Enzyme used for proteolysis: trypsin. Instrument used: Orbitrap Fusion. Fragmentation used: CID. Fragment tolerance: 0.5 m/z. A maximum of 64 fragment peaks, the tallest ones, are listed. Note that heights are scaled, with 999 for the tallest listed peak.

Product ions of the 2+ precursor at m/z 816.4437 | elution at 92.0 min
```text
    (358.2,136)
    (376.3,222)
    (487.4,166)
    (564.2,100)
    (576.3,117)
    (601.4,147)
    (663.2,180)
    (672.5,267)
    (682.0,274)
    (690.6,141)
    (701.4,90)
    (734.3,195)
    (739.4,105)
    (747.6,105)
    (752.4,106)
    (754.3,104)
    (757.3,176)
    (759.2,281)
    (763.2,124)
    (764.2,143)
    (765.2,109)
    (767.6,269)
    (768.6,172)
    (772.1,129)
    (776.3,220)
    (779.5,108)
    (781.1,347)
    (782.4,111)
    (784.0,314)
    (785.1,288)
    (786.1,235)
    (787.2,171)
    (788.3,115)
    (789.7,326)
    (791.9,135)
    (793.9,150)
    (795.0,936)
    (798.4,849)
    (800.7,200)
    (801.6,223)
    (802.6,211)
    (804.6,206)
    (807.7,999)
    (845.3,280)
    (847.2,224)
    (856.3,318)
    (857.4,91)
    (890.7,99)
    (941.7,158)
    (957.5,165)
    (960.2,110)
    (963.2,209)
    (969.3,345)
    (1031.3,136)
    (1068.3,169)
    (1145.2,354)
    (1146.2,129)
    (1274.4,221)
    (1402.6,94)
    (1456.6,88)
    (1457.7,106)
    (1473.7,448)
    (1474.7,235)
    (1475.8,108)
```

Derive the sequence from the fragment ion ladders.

Neutral precursor mass: 1630.873 Da, from m/z 816.4437 at charge 2+.

Reading the y ions from the C-terminus, with water plus a proton (19.018) as the start:
y(n) 663.2: +644.2 = residues left unassigned
y(n) 776.3: +113.1 = L/I
y(n) 847.2: +70.9 = A
y(n) 960.2: +113.0 = L/I
y(n) 1031.3: +71.1 = A
y(n) 1145.2: +113.9 = N
y(n) 1274.4: +129.2 = E
Spacing between the final y ion and MH+: 357.5 = Q with the terminal +229.16

b fragments, read from the N-terminus, starting with one proton (1.007):
b1 358.2: +357.2 = Q with the terminal +229.16
b(n) 856.3: +498.1 = residues left unassigned
b(n) 969.3: +113.0 = L/I
b(n) 1068.3: +99.0 = V
b(n) 1457.7: +389.4 = residues left unassigned
Gap from the last b ion to MH+ - H2O: 156.2 = R

Result: [TMT6plex]-QENALALV[389.4]R, incomplete where a mass is shown. Each L may be isoleucine.

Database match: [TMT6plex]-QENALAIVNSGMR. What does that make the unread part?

- NSGM: calculated 389.137, observed 389.4
Whole peptide: calculated 1630.866 Da, measured 1630.873.

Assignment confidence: 0.99
Annotated peaks: y6 663.2, y7 776.3, y8 847.2, y9 960.2, y10 1031.3, y11 1145.2, y12 1274.4, b1 358.2, b6 856.3, b7 969.3, b8 1068.3, b12 1457.7, y7-NH3 759.2, a5 757.3, y5 or y11-H2O²⁺ 564.2, prec-H2O²⁺ 807.7, b6 M+1 857.4, y11 M+1 1146.2